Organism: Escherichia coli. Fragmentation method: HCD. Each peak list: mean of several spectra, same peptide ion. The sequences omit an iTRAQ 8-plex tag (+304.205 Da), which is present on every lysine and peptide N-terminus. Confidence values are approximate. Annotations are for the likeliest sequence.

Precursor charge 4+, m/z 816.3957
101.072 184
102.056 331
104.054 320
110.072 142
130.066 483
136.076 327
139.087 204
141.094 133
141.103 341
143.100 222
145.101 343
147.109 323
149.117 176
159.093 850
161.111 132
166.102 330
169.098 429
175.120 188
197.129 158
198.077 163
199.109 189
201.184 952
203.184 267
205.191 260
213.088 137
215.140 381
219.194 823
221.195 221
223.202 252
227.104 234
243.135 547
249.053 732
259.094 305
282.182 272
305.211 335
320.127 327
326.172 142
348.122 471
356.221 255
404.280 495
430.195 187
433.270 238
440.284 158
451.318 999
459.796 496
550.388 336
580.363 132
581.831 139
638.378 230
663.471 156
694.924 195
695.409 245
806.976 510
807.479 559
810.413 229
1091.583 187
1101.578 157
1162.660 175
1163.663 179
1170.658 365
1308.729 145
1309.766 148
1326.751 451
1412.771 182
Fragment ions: 451.318 is y1, 580.363 is y2, 810.413 is y4, 433.270 is b1, 1091.583 is b6, 101.072 is Imm-Q, 102.056 is Imm-E, 104.054 is Imm-M, 159.093 is Imm-W, 305.211 is cleaved tag
Suggested sequence: QWLTEEMQWSVPEGNFWDDEK
How sure: very likely, 90%
Lower-ranked matches: none in contention
Modified residues: only the fixed ones | Monoisotopic mass: 3261.5538 Da | Bonds covered: 5 of 20 | Protein match: DNA helicase IV (helD, P15038) | Taxon: Escherichia coli